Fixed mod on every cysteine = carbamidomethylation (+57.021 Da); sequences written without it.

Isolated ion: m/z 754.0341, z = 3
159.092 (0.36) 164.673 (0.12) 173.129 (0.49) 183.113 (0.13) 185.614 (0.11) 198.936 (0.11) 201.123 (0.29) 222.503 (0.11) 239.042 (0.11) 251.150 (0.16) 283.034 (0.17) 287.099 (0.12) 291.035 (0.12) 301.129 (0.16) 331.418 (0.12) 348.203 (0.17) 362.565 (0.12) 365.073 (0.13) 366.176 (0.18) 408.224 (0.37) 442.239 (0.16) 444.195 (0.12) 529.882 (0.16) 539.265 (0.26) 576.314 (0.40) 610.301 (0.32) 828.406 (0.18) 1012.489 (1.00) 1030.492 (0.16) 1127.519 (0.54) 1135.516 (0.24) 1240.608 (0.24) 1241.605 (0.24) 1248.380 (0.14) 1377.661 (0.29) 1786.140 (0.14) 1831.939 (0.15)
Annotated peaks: 408.224 (y4); 539.265 (y5 +M); 610.301 (y6 +A); 828.406 (y8 +FA); 1012.489 (y10 +PS); 1127.519 (y11 +D); 1240.608 (y12 +I); 1377.661 (y13 +H); 1030.492 (y19(2+)); 201.123 (b2 +LS); 183.113 (b2-18); 173.129 (a2); 251.150 (LH internal); 301.129 (WN internal); 348.203 (PLH internal); 366.176 (HID internal); 576.314 (PLHID internal); 159.092 (imm(W)); 1241.605 (y12 13C)
First choice: LSGDWNPLHIDPSFAAMGGFK
Match probability: 0.90
Modified residues: none; Backbone bonds with an ion: 9 of 20; Protein: Peroxisomal multifunctional enzyme type 2 (HSD17B4, A0A671UV56); Residues: 506-526; Taxon: Sparus aurata

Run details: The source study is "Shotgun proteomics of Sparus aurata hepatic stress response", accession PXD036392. Taxonomy: Sparus aurata. Digestion: trypsin. For these measurements the instrument was Q Exactive.